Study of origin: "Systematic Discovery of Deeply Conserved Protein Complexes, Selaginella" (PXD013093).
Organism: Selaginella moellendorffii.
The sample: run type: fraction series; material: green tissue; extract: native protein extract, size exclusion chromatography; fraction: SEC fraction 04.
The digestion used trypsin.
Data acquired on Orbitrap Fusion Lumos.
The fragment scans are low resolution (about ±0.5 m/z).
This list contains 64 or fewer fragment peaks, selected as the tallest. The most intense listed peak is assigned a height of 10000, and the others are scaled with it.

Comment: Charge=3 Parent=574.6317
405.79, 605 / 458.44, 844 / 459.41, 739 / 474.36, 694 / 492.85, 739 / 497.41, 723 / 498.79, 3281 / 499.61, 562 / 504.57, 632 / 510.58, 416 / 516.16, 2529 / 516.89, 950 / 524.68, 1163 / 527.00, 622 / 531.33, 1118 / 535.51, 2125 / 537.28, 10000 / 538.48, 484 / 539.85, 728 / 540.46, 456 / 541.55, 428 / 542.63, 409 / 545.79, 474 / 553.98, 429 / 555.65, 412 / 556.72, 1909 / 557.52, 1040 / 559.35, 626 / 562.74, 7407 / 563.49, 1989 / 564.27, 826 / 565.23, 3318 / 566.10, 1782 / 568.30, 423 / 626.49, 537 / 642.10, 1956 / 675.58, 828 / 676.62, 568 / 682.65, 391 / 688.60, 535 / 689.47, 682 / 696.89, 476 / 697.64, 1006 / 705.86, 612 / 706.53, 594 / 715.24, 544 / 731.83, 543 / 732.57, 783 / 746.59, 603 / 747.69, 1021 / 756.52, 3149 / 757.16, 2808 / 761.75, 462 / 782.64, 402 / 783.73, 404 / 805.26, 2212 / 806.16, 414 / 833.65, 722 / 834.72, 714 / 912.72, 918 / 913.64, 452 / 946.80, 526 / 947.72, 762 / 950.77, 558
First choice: LPTQTELELAEHQGR (high, 99%)
Modifications: none
Elemental formula: C73H120N22O26
Mass error: -0.7 ppm
Intensity explained: 22%
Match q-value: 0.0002
Residues whose order the peaks leave open: T3-Q4, T5-R15
Labelled peaks:
405.79, 605 (unassigned) / 458.44, 844 (unassigned) / 459.41, 739 (unassigned) / 474.36, 694 (unassigned) / 492.85, 739 (unassigned) / 497.41, 723 (unassigned) / 498.79, 3281 (unassigned) / 499.61, 562 (unassigned) / 504.57, 632 (unassigned) / 510.58, 416 (unassigned) / 516.16, 2529 (unassigned) / 516.89, 950 (unassigned) / 524.68, 1163 (unassigned) / 527.00, 622 (unassigned) / 531.33, 1118 (unassigned) / 535.51, 2125 (unassigned) / 537.28, 10000 (y14³⁺) / 538.48, 484 (unassigned) / 539.85, 728 (unassigned) / 540.46, 456 (unassigned) / 541.55, 428 (unassigned) / 542.63, 409 (unassigned) / 545.79, 474 (unassigned) / 553.98, 429 (unassigned) / 555.65, 412 (unassigned) / 556.72, 1909 (unassigned) / 557.52, 1040 (unassigned) / 559.35, 626 (unassigned) / 562.74, 7407 (unassigned) / 563.49, 1989 (unassigned) / 564.27, 826 (unassigned) / 565.23, 3318 (unassigned) / 566.10, 1782 (unassigned) / 568.30, 423 (unassigned) / 626.49, 537 (unassigned) / 642.10, 1956 (y11²⁺) / 675.58, 828 (unassigned) / 676.62, 568 (unassigned) / 682.65, 391 (unassigned) / 688.60, 535 (unassigned) / 689.47, 682 (unassigned) / 696.89, 476 (unassigned) / 697.64, 1006 (unassigned) / 705.86, 612 (unassigned) / 706.53, 594 (unassigned) / 715.24, 544 (unassigned) / 731.83, 543 (unassigned) / 732.57, 783 (unassigned) / 746.59, 603 (unassigned) / 747.69, 1021 (unassigned) / 756.52, 3149 (y13²⁺) / 757.16, 2808 (unassigned) / 761.75, 462 (unassigned) / 782.64, 402 (unassigned) / 783.73, 404 (unassigned) / 805.26, 2212 (y14²⁺) / 806.16, 414 (unassigned) / 833.65, 722 (unassigned) / 834.72, 714 (unassigned) / 912.72, 918 (unassigned) / 913.64, 452 (unassigned) / 946.80, 526 (unassigned) / 947.72, 762 (unassigned) / 950.77, 558 (unassigned)